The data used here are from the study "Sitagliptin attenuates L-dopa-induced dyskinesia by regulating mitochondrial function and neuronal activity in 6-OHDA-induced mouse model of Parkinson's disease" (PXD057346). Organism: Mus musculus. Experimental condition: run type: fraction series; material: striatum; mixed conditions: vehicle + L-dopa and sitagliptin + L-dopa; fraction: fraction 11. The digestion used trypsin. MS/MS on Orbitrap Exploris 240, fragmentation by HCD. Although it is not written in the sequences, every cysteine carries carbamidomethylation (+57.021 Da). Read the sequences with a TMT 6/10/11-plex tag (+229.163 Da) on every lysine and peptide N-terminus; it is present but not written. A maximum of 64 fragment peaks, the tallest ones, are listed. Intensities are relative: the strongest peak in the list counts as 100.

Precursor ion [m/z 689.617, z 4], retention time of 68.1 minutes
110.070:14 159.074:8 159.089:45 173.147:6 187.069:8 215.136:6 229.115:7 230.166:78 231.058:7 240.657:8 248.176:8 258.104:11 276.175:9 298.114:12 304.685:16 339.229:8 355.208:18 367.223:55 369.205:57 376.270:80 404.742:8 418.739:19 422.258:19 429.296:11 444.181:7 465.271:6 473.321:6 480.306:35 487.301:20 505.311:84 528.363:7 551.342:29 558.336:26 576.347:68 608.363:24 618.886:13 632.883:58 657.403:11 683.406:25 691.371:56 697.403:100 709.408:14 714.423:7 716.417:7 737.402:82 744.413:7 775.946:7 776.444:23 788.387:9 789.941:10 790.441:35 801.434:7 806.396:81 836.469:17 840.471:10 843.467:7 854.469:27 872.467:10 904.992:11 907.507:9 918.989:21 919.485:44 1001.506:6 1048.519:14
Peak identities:
376.270 y(1)
505.311 y(2)
576.347 y(3)
691.371 y(4)
806.396 y(5)
919.485 y(6)
1048.519 y(7)
367.223 b(1)
480.306 b(2)
240.657 b(2) 2+
551.342 b(3)
276.175 b(3) 2+
608.363 b(4)
304.685 b(4) 2+
737.402 b(5)
369.205 b(5) 2+
836.469 b(6)
418.739 b(6) 2+
907.507 b(7)
632.883 b(8) 2+
422.258 b(8) 3+
697.403 b(9) 2+
465.271 b(9) 3+
790.441 b(10) 2+
854.469 b(11) 2+
918.989 b(12) 2+
487.301 y(2)-H2O
558.336 y(3)-H2O
788.387 y(5)-H2O
1001.506 y(13)-NH3 2+
339.229 a(1)
709.408 a(5)
159.074 internal GE-CO
187.069 internal GE
229.115 internal EV
231.058 internal DD
258.104 internal QE
429.296 internal AK
444.181 internal EWQ
528.363 internal VAK
657.403 internal EVAK
744.413 internal AKEW
801.434 internal KEWQ
110.070 immonium H
159.089 immonium W
230.166 tag ion
Peptide call: HLAGEVAKEWQELDDAEK
Certainty: 0.99
PTMs: only the fixed ones | Chemical formula: C114[13C]12H198N27[15N]3O38 | Explained intensity: 88% | Cleavages seen: 17 of 17 | Protein's organism: Mus musculus | Measured neutral mass: 2754.439 Da | Stretches of unproven order: none